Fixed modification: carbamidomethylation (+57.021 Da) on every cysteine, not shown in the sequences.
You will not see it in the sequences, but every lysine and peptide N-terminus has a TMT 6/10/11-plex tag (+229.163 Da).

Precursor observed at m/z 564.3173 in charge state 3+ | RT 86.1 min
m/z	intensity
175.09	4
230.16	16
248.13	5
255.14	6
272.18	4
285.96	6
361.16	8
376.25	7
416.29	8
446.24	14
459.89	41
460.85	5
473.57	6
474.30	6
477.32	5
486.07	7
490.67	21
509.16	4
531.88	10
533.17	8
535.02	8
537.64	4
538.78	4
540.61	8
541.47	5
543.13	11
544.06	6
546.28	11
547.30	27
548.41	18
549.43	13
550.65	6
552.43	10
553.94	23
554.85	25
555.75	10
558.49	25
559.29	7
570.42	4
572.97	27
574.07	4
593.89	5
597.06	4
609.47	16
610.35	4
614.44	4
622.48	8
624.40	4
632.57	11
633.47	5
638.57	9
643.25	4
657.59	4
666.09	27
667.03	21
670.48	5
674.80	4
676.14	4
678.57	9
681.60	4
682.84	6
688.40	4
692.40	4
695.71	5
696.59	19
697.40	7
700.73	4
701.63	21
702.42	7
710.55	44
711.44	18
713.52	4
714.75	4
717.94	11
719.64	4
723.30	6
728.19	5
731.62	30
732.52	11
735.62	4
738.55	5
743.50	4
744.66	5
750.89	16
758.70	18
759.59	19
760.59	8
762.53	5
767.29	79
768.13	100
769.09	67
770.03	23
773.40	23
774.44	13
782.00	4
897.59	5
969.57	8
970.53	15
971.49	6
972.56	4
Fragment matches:
| m/z | ion |
|---|---|
| 175.09 | y1 +R |
| 272.18 | y2 +P |
| 416.29 | y4 +GS |
| 547.30 | y5 +M |
| 773.40 | y7 +PE |
| 609.47 | y9²⁺ +SK |
| 666.09 | y10²⁺ +L |
| 361.16 | b1 +M |
| 474.30 | b2 +L |
| 459.89 | b4²⁺ +SK |
| 572.97 | b6²⁺ +PE |
| 638.57 | b7²⁺ +M |
| 710.55 | b9²⁺ +GS |
| 701.63 | b9-H2O²⁺ |
| 446.24 | a2 |
| 558.49 | prec-H2O³⁺ |
| 774.44 | y7+i |
Putative peptide: MLSKPEMGSPR 0.99
Chemical formula: C67[13C]8H129N17[15N]2O20S2 | Calculated mass: 1689.9312 Da | Intensity explained: 25% | Bond coverage: 7 of 10 | From protein: Uncharacterized protein KIAA1671 (KIAA1671, Q9BY89) | Protein positions: 358-368 | Species: Homo sapiens | Precursor neutral mass: 1689.930 Da

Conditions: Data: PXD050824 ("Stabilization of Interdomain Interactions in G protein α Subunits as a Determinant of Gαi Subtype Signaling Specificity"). The origin of the sample is Homo sapiens. Proximity-labeling proteomics compared the interaction partners of the closely related G protein subunits Gαi1 and Gαi2 to explain why Gαi1 engages targets such as PDZ-RhoGEF more strongly. Labeled proteins were digested on bead, multiplexed with TMT 11-plex and fractionated, so each run mixes all conditions. The digesting enzyme was trypsin. Spectra from Orbitrap Fusion, fragmentation method CID. Fragment masses are of low resolution, good to about 0.5 m/z.